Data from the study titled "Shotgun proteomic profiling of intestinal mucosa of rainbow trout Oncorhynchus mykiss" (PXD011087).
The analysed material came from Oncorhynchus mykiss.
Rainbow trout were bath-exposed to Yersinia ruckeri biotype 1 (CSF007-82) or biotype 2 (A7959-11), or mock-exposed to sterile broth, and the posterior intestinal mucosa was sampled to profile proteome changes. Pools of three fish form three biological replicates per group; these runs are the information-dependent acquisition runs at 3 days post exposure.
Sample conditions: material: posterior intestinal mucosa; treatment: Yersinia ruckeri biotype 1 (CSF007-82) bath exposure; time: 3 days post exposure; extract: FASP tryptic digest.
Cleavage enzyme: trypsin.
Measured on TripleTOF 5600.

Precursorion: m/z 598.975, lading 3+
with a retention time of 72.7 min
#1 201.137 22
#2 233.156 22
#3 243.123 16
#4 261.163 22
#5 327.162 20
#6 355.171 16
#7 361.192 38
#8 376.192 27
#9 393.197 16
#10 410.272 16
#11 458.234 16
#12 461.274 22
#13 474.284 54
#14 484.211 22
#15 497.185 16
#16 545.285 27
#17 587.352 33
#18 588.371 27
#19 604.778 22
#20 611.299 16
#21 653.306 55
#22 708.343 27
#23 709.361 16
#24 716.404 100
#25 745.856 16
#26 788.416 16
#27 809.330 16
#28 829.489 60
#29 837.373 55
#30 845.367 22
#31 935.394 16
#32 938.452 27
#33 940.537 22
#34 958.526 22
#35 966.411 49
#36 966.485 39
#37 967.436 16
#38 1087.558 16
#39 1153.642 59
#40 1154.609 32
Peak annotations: 361.192 = y2, 474.284 = y3, 587.352 = y4, 716.404 = y5, 829.489 = y6, 958.526 = y7, 1087.558 = y8, 545.285 = b5, 708.343 = b6, 837.373 = b7, 966.411 = b8, 604.778 = b10++, 940.537 = y7-H2O, 709.361 = b12-NH3++
Call: RFPGSYEEIEILWR
Conf.: 99%
Runners-up: none in contention
Share of listed intensity explained: 47%
Bond coverage: 8 of 13
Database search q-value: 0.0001
Precursor neutral mass: 1793.903 Da
Order not shown by the fragments: R1-S5, W13-R14